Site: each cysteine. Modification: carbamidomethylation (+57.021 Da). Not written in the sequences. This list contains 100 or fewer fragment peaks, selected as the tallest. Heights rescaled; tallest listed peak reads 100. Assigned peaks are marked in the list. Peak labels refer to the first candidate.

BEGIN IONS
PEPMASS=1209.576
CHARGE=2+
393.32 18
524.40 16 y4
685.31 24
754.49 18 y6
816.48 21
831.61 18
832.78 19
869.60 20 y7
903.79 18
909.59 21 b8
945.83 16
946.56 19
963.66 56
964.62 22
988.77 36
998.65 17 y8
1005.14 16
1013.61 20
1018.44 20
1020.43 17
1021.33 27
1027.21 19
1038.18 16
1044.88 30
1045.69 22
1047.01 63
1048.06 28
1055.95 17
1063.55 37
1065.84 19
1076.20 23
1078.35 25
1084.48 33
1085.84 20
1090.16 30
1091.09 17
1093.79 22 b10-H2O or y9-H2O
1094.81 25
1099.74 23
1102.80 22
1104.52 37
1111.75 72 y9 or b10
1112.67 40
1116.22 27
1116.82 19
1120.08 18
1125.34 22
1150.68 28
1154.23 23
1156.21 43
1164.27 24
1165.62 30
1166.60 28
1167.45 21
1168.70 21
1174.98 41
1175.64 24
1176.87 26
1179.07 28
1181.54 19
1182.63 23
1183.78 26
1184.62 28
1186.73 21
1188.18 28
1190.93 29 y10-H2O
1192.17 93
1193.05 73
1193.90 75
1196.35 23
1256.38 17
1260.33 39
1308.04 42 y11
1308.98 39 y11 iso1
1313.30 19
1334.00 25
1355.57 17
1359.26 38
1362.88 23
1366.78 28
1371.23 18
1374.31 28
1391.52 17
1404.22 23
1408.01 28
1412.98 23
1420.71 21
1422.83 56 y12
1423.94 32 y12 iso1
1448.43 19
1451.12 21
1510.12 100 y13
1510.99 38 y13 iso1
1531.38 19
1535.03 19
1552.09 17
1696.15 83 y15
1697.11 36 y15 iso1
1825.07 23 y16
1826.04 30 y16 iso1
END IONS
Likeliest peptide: FVFSLEGESDVPLEDETMFVK
How sure: secure
PTMs: none; Monoisotopic mass: 2417.1348 Da; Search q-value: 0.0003; Protein match: C2 domain-containing protein (SELMODRAFT_439849, D8R7S6); Taxon: Selaginella moellendorffii; Measured neutral mass: 2417.137 Da

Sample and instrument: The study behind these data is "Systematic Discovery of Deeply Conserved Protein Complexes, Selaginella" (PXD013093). Sample species: Selaginella moellendorffii. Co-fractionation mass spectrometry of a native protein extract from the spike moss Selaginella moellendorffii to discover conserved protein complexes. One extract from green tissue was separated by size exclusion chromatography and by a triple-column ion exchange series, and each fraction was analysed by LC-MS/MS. The sample: run type: fraction series; material: green tissue; extract: native protein extract, size exclusion chromatography; fraction: SEC fraction 30. Protease: trypsin. Analysis was carried out on Orbitrap Fusion Lumos. Fragment masses are of low resolution, good to about 0.5 m/z.